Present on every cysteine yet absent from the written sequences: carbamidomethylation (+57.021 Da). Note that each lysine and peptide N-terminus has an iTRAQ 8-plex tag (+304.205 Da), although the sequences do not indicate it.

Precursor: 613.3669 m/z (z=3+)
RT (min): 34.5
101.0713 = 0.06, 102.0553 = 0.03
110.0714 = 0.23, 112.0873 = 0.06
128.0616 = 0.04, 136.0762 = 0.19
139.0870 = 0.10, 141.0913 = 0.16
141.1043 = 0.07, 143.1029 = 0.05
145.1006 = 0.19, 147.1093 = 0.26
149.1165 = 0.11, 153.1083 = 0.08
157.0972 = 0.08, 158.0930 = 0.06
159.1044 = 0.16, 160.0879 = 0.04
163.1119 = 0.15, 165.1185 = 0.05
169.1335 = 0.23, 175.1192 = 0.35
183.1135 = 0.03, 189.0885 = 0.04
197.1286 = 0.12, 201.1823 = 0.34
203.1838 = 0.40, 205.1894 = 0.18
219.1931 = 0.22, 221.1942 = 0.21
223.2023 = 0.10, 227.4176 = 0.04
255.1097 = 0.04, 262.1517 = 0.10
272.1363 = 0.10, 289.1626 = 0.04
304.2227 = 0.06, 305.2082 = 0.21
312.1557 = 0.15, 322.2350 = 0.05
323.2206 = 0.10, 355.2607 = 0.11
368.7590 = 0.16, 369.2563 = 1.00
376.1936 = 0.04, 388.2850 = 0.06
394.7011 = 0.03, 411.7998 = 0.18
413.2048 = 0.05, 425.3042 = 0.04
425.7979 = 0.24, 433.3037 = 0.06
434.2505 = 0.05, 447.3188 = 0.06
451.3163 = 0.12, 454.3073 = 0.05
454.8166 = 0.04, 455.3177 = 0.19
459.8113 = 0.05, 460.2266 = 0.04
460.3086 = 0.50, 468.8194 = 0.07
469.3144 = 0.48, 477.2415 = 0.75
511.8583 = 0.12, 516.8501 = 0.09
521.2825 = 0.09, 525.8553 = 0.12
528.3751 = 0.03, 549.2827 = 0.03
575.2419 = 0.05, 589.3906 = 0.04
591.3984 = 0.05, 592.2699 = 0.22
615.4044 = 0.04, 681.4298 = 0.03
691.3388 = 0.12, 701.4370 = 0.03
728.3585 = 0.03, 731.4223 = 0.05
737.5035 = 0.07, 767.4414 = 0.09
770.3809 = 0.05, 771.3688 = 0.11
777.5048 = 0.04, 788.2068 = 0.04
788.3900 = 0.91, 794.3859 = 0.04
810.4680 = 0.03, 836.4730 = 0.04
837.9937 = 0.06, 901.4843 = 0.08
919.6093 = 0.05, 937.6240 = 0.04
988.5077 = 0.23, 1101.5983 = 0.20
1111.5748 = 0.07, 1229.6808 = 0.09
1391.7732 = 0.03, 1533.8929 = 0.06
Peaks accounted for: 112.0873 is Imm-R-NH3; 158.0930 is y(1)-NH3; 169.1335 is internal PV-CO; 175.1192 is y(1); 189.0885 is internal TS; 197.1286 is internal PV; 272.1363 is y(2)-NH3; 289.1626 is y(2); 312.1557 is internal PVD; 369.2563 is b(1)²⁺; 376.1936 is y(3); 394.7011 is y(7)²⁺; 413.2048 is internal PVDT; 425.7979 is b(2)²⁺; 460.3086 is b(3)-H2O²⁺; 469.3144 is b(3)²⁺; 477.2415 is y(4); 516.8501 is b(4)-H2O²⁺; 525.8553 is b(4)²⁺; 575.2419 is y(5)-NH3; 592.2699 is y(5); 615.4044 is b(6)-NH3²⁺; 681.4298 is b(7)²⁺; 691.3388 is y(6); 737.5035 is b(1); 770.3809 is y(7)-H2O; 771.3688 is y(7)-NH3; 788.3900 is y(7); 901.4843 is y(8); 919.6093 is b(3)-H2O; 937.6240 is b(3); 988.5077 is y(9); 1101.5983 is y(10)
Peptide call: KISIPVDTSNR (prob. 99%)
Calculated mass: 1837.0883 Da
Share of listed intensity explained: 51%
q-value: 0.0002
Neutral mass: 1837.079 Da

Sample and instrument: organism=Capra hircus. Sample conditions: strain: Anhui white goat; material: ovary; itraq mix: prepubertal and pubertal ovaries. Protease for the digest: trypsin. Mass spectrometer used: Q Exactive HF.